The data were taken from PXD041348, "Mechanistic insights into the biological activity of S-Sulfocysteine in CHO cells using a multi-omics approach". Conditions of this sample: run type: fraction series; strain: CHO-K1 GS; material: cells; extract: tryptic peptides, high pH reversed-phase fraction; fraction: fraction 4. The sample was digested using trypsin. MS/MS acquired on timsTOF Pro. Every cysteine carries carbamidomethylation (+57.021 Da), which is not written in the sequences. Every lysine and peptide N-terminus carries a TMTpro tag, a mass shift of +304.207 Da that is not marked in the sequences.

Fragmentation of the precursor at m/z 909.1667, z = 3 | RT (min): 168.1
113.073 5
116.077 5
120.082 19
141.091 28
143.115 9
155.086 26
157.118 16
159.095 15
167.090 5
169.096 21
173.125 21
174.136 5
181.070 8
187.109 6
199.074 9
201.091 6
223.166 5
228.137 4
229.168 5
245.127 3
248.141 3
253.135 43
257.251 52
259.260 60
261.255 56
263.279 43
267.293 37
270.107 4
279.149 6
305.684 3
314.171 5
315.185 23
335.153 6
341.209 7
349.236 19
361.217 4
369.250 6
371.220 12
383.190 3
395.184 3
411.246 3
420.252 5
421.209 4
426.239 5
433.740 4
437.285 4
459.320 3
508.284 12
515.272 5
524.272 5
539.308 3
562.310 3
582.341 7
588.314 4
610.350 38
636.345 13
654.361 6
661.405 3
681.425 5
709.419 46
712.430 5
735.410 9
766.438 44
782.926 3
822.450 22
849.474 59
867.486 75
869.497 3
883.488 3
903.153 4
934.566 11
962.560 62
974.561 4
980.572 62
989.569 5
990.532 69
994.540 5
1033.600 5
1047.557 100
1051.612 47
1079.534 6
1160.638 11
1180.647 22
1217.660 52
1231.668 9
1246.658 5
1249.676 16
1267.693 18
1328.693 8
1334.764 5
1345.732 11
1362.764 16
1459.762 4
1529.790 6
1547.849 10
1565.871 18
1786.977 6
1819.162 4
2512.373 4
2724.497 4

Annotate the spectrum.
120.082 -> immonium F | 169.096 -> int PA | 187.109 -> int SV | 245.127 -> y2-NH3 | 314.171 -> int LAE | 361.217 -> y3 | 508.284 -> y4 | 515.272 -> y10-H2O++ | 539.308 -> b2 | 610.350 -> b3 | 636.345 -> y5 | 681.425 -> a4 | 709.419 -> b4 | 735.410 -> y6 | 766.438 -> b5 | 822.450 -> y7 | 849.474 -> b6-H2O | 867.486 -> b6 | 903.153 -> prec-H2O+++ | 962.560 -> b7-H2O | 980.572 -> b7 | 990.532 -> y9 | 1033.600 -> b8-H2O | 1047.557 -> y10 | 1051.612 -> b8 | 1160.638 -> y11 | 1180.647 -> b9 | 1217.660 -> y12 | 1249.676 -> b10-H2O | 1267.693 -> b10 | 1328.693 -> y13-NH3 | 1345.732 -> y13 | 1362.764 -> b11-H2O | 1547.849 -> b13-H2O

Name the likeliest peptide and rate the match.
SFAVGTLAESIQGLGPASVQFVSR
Certainty: almost certain

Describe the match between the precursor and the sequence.
The theoretical value, m/z 909.1663, yields a relative error of +0.4 ppm.

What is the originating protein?
Importin-4 isoform X1 (Ipo4, A0A9J7HGI5), residues 876 to 899; it is shared, with other genes numbering 1.

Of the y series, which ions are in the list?
y3, y4, y5, y6, y7, y9, y10, y11, y12 and y13.

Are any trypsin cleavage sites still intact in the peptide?
None.